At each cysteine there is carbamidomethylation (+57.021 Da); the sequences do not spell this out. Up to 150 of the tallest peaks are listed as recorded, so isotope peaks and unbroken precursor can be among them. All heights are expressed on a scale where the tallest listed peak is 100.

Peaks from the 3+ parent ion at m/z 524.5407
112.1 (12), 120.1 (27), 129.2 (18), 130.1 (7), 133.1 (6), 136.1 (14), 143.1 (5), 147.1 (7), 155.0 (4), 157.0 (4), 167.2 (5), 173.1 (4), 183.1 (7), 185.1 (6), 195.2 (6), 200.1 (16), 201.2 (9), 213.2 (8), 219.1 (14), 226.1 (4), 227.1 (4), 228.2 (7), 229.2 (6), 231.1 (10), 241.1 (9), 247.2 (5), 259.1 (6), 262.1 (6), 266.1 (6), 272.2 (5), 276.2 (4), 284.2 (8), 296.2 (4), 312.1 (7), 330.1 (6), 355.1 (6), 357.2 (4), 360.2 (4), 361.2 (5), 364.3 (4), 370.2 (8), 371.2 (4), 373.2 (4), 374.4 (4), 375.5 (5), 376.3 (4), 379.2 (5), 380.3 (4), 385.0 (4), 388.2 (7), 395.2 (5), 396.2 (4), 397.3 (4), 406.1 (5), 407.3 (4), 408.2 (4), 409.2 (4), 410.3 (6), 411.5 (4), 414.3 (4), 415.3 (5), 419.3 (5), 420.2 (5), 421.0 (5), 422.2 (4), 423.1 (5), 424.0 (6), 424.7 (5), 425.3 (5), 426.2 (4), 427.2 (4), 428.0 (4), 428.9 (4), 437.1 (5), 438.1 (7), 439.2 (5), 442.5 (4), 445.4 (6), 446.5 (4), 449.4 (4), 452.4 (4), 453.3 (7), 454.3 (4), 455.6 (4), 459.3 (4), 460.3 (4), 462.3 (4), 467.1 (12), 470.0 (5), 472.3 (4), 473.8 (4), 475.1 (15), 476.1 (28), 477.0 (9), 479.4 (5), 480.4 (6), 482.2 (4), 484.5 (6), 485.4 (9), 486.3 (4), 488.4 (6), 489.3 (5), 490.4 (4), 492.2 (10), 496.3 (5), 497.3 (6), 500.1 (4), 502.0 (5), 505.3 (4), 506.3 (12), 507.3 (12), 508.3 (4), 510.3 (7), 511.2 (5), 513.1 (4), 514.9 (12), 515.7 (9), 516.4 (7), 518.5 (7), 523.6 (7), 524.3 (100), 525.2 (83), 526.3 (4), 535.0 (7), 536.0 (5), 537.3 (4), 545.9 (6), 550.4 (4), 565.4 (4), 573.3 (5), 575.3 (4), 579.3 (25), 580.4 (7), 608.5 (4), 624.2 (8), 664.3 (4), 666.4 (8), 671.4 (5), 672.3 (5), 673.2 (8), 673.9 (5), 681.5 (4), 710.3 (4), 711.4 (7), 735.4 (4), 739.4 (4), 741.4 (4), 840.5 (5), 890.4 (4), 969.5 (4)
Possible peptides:
#1 EEFVETCPS[Phospho]EHK (prob. 75%)
#2 EEFVET[Phospho]CPSEHK (prob. 20%)
The fragments leave the site open.
Observed mass: 1570.600 Da
Identified fragments (top candidate): y1 +K = 147.1 | y2 +H = 284.2 | y6++ = 419.3 | y7++ +T = 470.0 | b2 +EE = 259.1 | b3 +F = 406.1 | b4 +V = 505.3 | b6 +ET = 735.4 | y1-H2O = 129.2 | y4-H3PO4 = 482.2 | y5-H3PO4 = 579.3 | y8-H3PO4++ = 485.4 | a2 = 231.1 | p-H3PO4+++ = 492.2 | imm F = 120.1 | y5-H3PO4 13C = 580.4

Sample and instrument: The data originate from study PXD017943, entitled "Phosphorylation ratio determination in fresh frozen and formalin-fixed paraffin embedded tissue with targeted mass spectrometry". Sample species: Homo sapiens. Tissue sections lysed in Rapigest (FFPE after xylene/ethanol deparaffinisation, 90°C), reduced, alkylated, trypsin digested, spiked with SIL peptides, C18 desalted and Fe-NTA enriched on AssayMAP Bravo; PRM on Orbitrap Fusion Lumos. Recorded for this sample: material: fresh frozen brain tissue; clinical group: normal brain. Spectra were acquired on Orbitrap Fusion Lumos. Expect fragment mass errors of up to 0.5 m/z.